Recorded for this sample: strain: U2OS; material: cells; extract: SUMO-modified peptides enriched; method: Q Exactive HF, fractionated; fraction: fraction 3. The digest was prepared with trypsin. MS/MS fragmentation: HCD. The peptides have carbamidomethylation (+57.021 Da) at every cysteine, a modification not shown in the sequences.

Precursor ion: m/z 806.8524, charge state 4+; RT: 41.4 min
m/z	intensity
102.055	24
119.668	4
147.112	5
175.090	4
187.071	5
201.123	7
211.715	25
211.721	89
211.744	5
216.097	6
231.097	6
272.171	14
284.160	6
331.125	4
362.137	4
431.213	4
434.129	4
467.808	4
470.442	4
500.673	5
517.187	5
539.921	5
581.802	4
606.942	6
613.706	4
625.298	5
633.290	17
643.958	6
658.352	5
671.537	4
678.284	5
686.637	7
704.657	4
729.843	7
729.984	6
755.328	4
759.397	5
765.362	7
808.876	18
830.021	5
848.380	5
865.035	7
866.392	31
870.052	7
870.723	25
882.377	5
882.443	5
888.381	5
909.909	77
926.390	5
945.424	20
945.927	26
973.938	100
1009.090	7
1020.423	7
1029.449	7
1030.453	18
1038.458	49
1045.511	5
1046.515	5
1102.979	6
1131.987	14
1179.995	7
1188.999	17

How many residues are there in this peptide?
29 amino acid residues.

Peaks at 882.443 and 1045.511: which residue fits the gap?
Peak-to-peak difference 163.068; matches tyrosine (Y), residue mass 163.063.

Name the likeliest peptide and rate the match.
LSTEMASQDGEEGASDSAEFHYTRPMYSK
Confidence in the match: 0.99

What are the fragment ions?
102.06 = Imm-E, 147.11 = y1, 187.07 = internal GE, 201.12 = b2, 216.10 = internal SQ, 231.10 = internal TE, 284.16 = b3-18, 331.13 = internal SQD, 362.14 = internal TEM, 431.21 = b4, 606.94 = y15^3, 625.30 = y5, 633.29 = b6, 729.84 = y11^2, 765.36 = y12^2, 808.88 = y13^2, 848.38 = b8, 866.39 = y14^2, 882.44 = y7, 888.38 = y24^3, 909.91 = y15^2, 945.42 = y16^2, 945.93 = y16^2 M+1, 973.94 = y17^2, 1020.42 = b10, 1029.45 = y18-18^2, 1038.46 = y18^2, 1045.51 = y8, 1046.52 = y8 M+1, 1102.98 = y19^2, 1180.00 = y21-18^2, 1189.00 = y21^2

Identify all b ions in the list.
b2, b4, b6, b8 and b10.

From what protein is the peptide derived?
Zinc finger and BTB domain-containing protein 43 (ZBTB43, O43298), residues 206 to 234.

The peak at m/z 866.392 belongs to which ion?
m/z 866.392 is identified as y14^2, representing the last 14 residues (DSAEFHYTRPMYSK), charge 2+.

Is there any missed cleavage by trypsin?
Missed sites: 0.